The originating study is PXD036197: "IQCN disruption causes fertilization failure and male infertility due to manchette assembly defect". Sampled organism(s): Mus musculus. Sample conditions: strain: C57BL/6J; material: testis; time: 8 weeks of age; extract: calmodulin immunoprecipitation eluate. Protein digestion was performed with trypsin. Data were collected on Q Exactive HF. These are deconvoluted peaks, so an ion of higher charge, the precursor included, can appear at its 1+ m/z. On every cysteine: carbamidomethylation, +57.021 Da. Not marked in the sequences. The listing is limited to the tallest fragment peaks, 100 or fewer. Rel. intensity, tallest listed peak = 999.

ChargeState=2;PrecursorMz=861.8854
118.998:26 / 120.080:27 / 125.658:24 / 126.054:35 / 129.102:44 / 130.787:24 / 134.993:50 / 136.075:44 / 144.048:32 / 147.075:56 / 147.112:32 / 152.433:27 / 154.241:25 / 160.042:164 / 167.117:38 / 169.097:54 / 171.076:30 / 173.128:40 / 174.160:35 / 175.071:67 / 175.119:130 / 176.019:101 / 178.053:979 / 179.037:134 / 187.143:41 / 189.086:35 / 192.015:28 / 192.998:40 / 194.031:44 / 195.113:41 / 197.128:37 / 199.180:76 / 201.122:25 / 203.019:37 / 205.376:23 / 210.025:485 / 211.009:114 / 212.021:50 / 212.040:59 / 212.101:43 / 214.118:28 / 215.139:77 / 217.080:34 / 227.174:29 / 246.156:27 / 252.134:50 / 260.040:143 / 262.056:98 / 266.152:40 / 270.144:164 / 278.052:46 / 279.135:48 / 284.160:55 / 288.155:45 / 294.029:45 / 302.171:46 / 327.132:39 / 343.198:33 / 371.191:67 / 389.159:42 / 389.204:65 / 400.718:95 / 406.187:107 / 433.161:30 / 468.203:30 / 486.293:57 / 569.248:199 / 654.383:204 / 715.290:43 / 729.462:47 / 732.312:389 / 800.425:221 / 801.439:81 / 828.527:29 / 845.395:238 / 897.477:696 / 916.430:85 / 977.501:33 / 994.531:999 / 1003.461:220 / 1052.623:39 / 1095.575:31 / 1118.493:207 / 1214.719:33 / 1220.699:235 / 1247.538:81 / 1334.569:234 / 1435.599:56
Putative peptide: SSLTSEDSALYYCAR
Est. probability: 50%
Other possibilities: SSLTSEDSAIYYCAR (prob. 50%)
I/L variants: identical fragment masses.
Measured neutral mass: 1721.756 Da
Fragment ions for the first candidate: {"y1": 175.12, "y2": 246.16, "y3": 406.19, "y4": 569.25, "y5": 732.31, "y6": 845.40, "y7": 916.43, "y8": 1003.46, "y9": 1118.49, "y10": 1247.54, "y11": 1334.57, "y12": 1435.60, "b2": 175.07, "b3": 288.16, "b4": 389.20, "y3-17": 389.16, "y5-17": 715.29, "b3-18": 270.14, "b4-18": 371.19, "a2": 147.08, "internal SLT-18": 284.16, "internal SLT": 302.17, "immonium Y": 136.08}